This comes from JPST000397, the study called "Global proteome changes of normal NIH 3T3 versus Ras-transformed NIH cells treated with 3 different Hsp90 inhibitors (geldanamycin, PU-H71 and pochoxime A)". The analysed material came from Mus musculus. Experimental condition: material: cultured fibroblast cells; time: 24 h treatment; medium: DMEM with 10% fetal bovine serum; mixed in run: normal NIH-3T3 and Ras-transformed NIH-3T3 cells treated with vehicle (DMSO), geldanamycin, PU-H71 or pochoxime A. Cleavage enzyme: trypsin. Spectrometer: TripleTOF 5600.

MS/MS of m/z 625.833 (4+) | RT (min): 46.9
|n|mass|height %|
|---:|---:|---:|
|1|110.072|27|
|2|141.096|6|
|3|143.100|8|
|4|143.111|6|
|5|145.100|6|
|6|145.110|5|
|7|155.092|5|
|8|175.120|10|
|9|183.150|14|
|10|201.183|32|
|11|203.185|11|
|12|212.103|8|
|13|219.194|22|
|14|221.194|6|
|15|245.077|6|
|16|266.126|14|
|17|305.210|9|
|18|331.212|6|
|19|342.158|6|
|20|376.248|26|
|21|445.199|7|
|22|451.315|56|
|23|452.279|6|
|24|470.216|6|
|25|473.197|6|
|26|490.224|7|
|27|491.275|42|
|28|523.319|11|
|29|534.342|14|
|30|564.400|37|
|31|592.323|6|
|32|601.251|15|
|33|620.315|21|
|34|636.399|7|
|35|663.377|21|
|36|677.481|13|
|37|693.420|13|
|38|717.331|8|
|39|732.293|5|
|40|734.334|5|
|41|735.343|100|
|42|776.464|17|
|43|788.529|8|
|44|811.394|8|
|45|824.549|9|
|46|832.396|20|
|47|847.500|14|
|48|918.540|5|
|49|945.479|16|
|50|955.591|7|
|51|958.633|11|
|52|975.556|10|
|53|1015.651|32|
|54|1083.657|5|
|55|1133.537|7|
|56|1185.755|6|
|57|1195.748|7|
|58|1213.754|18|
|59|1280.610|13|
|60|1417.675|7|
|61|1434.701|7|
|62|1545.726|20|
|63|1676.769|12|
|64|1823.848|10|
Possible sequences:
1. [+304.2054]-ADEDPIMGFHQMFLLK[+304.2054], 99%
PTMs: an iTRAQ 8-plex tag on the N-terminus and an iTRAQ 8-plex tag on K16
Molecular formula: C100[13C]14H178N26[15N]2O30S2
Calculated monoisotopic mass: 2499.3115 Da
Intensity explained: 55%
Neutral mass: 2499.303 Da
Annotated peaks:
immonium H: 110.072
DE internal: 245.077
intact tag: 305.210
GFH internal: 342.158
b1: 376.248
y1: 451.315
GFHQ internal: 470.216
MGFH internal: 473.197
b2: 491.275
y2: 564.400
a3: 592.323
b3: 620.315
y3: 677.481
b4-H2O: 717.331
b4: 735.343
y4: 824.549
b5: 832.396
b6: 945.479
y5: 955.591
y6: 1083.657
b8: 1133.537
b9: 1280.610
b10: 1417.675
b11: 1545.726
b12: 1676.769
b13: 1823.848